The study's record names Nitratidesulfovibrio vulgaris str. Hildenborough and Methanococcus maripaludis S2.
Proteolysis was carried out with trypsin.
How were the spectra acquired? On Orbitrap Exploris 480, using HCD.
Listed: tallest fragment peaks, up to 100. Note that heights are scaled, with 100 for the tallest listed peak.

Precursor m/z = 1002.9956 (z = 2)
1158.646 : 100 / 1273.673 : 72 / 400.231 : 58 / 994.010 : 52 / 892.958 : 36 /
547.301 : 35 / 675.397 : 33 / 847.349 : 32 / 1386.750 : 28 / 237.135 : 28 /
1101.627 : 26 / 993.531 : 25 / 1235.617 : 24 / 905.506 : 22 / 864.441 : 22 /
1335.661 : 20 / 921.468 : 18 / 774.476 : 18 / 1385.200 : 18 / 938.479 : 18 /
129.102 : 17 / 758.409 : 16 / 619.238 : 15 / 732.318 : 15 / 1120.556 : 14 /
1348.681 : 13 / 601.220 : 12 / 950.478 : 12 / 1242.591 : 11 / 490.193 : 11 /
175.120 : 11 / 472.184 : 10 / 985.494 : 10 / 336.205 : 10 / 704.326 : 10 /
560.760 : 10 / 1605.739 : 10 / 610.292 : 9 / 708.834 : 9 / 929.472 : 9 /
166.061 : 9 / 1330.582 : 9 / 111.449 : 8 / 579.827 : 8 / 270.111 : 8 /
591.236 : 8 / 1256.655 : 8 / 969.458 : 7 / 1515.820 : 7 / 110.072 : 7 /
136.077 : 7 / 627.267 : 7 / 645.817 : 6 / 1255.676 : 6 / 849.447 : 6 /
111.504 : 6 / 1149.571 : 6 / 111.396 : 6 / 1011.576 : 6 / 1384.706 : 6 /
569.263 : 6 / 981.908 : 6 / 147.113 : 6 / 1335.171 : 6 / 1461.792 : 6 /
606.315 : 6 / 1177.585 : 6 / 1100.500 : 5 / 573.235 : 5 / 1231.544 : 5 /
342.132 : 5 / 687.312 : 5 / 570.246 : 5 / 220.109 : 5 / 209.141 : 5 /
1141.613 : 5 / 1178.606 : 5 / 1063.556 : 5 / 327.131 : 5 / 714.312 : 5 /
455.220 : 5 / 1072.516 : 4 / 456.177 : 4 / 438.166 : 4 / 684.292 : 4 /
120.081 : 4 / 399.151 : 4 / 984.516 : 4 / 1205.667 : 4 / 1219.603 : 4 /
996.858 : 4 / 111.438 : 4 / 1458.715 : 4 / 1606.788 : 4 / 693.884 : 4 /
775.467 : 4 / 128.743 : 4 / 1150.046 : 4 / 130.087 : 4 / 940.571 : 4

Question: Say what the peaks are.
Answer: y1 (175.120), y4 (400.231), y5 (547.301), y6 (675.397), y7 (774.476), y8 (905.506), y10 (1101.627), y11 (1158.646), y11(2+) (579.827), y12 (1273.673), y13 (1386.750), y13(2+) (693.884), y14 (1515.820), y14(2+) (758.409), y16(2+) (864.441), y17(2+) (892.958), y18(2+) (921.468), b5 (490.193), b6 (619.238), b7 (732.318), b8 (847.349), b11 (1100.500), b12 (1231.544), b13 (1330.582), b14 (1458.715), y11-NH3 (1141.613), y12-H2O (1255.676), y12-NH3 (1256.655), b5-H2O (472.184), b6-H2O (601.220), b7-H2O (714.312), a7 (704.326), precursor-H2O(2+) (994.010), internal GPD (270.111), internal GGPD (327.131), internal PDE (342.132), internal GPDE (399.151), internal PDEID (570.246), internal PDEIDG (627.267), immonium F (120.081), immonium Y (136.077)

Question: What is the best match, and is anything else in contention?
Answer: YGGPDEIDGPVMVKFPGAR
Confidence in the match: 99%
Runners-up: none in contention

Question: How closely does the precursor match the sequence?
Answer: Since the calculated m/z is 1002.9960, the error works out to -0.4 ppm.

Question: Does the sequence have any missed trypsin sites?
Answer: 1 found, after K14.

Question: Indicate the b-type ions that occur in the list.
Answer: b5, b6, b7, b8, b11, b12, b13 and b14.

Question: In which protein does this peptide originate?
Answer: 5-formaminoimidazole-4-carboxamide-1-(beta)-D-ribofuranosyl 5'-monophosphate synthetase (purP, Q6LXH8, Methanococcus maripaludis), residues 143 to 161.